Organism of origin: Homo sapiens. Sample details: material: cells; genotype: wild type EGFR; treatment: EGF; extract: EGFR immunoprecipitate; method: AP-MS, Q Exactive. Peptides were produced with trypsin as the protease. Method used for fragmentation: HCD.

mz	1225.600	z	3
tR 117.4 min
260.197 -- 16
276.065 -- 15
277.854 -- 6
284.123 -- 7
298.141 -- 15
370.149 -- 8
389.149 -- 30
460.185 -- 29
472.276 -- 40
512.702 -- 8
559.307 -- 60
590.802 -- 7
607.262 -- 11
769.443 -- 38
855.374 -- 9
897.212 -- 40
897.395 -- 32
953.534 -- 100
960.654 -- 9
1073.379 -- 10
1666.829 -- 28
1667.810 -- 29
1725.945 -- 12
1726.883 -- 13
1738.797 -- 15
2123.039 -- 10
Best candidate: DC[+57.0215]LAFC[+57.0215]TEPVFASLANVLGNWENLPSPISPDIK
Assignment confidence: high, 90%
PTMs: carbamidomethylation on C2 and carbamidomethylation on C6
Molecular formula: C165H252N40O51S2
Calculated monoisotopic mass: 3673.7797 Da
Explained intensity: 61%
Protein match: SCY1-like protein 2 (SCYL2, Q6P3W7)
Ions assigned:
* 260.20 = y2+
* 472.28 = y4+
* 559.31 = y5+
* 769.44 = y7+
* 953.53 = y9+
* 1666.83 = y15+
* 276.07 = b2+
* 389.15 = b3+
* 460.19 = b4+
* 607.26 = b5+